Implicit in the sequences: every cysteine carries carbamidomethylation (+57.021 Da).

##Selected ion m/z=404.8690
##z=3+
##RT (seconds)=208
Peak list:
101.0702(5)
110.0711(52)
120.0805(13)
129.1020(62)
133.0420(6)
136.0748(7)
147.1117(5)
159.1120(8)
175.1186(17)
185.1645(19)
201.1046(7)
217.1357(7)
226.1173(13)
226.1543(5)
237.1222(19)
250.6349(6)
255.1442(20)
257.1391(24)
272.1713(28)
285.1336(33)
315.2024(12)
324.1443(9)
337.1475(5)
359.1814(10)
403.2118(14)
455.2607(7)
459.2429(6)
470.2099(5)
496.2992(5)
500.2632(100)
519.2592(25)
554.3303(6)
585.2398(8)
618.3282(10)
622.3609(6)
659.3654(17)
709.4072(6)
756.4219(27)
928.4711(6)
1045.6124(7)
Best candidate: HFGQDKPMPR
Chance of being right: 0.99
Also possible: -
Modified residues: none
Theoretical neutral mass: 1211.5870 Da
Mass error: -1.5 ppm
Intensity explained: 55%
Annotation:
175.1186,y1
272.1713,y2
403.2118,y3
500.2632,y4
250.6349,y4²⁺
928.4711,y8
359.1814,y9³⁺
285.1336,b2
470.2099,b4
585.2398,b5
255.1442,y2-NH3
324.1443,b3-H2O
257.1391,a2
226.1543,int. KP
101.0702,Imm-Q
110.0711,Imm-H
120.0805,Imm-F

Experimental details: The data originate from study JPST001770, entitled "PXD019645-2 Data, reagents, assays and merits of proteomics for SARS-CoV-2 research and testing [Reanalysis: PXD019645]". Digestion was done with trypsin. For these measurements the instrument was Orbitrap Fusion Lumos.